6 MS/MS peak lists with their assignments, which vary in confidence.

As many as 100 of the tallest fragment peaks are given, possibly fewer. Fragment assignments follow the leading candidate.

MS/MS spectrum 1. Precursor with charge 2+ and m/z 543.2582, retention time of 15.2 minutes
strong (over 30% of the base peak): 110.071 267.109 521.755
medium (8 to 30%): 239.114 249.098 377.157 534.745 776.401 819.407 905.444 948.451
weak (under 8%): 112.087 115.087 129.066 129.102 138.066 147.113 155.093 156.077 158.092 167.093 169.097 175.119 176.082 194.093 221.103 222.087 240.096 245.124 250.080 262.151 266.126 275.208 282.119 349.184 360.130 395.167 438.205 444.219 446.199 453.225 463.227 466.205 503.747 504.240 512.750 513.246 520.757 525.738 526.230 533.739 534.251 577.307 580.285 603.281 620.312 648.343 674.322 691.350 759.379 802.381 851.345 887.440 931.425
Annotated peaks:
- y1 +R, 175.12
- y2 +S, 262.15
- y3 +S, 349.18
- y5 +RD, 620.31
- y6 +A, 691.35
- y7 +Q, 819.41
- y8 +E, 948.45
- b2 +HE, 267.11
- b3 +Q, 395.17
- b4 +A, 466.21
- y1-NH3, 158.09
- y2-NH3, 245.12
- y4-H2O, 446.20
- y5-NH3, 603.28
- y6-NH3, 674.32
- y7-NH3, 802.38
- y8-NH3, 931.43
- b2-H2O, 249.10
- b3-H2O, 377.16
- a2, 239.11
- p-H2O++, 534.25
- p-NH3++, 534.75
- imm(H), 110.07
- imm(R-NH3), 112.09
Plausible peptides: {"HEQARDSSR": "99%"}
Molecular formula: C41H68N18O17; Matched intensity: 64%; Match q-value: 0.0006

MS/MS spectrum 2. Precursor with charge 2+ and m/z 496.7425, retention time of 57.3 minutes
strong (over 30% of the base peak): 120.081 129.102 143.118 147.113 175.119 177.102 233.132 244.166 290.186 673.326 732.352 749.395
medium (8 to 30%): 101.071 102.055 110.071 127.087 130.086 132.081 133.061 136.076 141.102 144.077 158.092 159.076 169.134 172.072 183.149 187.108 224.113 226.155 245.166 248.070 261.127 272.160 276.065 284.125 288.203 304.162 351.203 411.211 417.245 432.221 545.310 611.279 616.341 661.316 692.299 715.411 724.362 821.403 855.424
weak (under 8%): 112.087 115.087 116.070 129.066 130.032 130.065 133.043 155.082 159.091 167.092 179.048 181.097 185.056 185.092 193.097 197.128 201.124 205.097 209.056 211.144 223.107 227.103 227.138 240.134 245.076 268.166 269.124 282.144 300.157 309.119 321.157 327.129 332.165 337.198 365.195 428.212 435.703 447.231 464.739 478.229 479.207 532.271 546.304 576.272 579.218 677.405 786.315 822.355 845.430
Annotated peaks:
- y1 +R, 175.12
- y2 +L, 288.20
- y3 +E, 417.25
- y4 +D, 532.27
- y5 +E, 661.32
- y6 +A, 732.35
- y7 +L, 845.43
- b2 +M(+15.99)L, 261.13
- b3 +A, 332.17
- y1-NH3, 158.09
- b2-CH4SO, 197.13
- b3-CH4SO, 268.17
- a2, 233.13
- p-CH4SO++, 464.74
- imm(E), 102.06
- imm(R-NH3), 112.09
Plausible peptides: {"M(+15.99)LAEDELR": "90%"}
Molecular formula: C40H69N11O16S; Matched intensity: 16%; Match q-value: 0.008

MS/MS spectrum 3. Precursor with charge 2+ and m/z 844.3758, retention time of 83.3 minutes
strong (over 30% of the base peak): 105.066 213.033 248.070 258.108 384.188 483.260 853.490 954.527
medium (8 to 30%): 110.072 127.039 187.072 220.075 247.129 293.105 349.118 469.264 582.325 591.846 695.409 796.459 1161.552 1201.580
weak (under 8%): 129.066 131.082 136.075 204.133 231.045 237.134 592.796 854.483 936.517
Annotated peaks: none made
Plausible peptides: no peptide assigned

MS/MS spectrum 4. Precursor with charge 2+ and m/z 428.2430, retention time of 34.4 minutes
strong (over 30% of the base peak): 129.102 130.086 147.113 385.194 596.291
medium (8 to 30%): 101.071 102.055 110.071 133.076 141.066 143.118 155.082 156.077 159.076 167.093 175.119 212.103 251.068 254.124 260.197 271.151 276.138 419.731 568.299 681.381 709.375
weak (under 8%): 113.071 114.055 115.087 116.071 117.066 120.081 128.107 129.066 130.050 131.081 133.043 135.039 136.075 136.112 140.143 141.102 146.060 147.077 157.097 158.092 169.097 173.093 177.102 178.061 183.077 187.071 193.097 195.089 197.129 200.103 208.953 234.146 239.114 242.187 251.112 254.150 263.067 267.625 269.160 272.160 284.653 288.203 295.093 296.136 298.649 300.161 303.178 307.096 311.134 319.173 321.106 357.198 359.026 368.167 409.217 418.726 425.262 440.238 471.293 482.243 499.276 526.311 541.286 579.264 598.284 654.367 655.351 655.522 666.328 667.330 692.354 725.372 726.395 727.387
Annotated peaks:
- y1 +K, 147.11
- y2 +L, 260.20
- y4 +PN, 471.29
- b2 +NR, 271.15
- b3 +N, 385.19
- b4 +P, 482.24
- b5 +N, 596.29
- b5++, 298.65
- b6 +L, 709.38
- y1-H2O, 129.10
- y1-NH3, 130.09
- y2-H2O, 242.19
- b2-NH3, 254.12
- b3-NH3, 368.17
- b5-NH3, 579.26
- b6-NH3, 692.35
- a3, 357.20
- a5, 568.30
- a6, 681.38
- p-NH3++, 419.73
Plausible peptides: {"NRNPNLK": "65%"}

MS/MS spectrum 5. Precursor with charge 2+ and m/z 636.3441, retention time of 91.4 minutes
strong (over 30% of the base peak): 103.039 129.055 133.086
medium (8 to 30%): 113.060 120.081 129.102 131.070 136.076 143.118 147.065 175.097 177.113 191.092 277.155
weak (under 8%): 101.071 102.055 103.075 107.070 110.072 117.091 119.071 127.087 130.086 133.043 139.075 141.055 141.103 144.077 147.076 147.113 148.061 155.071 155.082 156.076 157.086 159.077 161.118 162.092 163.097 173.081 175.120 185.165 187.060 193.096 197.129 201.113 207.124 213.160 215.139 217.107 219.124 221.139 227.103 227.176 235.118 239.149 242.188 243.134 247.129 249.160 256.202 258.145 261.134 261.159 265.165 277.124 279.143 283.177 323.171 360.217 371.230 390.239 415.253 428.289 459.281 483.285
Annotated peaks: none made
Plausible peptides: unidentified

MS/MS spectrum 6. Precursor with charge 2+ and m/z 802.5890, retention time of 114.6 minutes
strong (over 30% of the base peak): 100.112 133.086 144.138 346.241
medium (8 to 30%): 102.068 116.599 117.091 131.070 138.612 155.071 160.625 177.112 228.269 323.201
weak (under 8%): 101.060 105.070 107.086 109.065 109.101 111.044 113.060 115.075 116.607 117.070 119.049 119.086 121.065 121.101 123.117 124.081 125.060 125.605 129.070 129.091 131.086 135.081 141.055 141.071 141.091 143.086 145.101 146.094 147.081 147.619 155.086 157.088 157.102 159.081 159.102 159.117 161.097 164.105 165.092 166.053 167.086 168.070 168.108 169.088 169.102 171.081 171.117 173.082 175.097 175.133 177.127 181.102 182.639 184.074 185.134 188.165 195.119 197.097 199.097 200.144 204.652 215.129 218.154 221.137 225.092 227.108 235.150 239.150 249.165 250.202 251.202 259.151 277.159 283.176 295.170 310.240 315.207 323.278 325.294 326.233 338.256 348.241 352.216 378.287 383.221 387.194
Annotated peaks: none made
Plausible peptides: no confident match

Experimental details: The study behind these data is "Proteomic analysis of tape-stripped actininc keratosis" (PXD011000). The sample originates from Homo sapiens. Digestion enzyme: trypsin. Instrument: Q Exactive, HCD.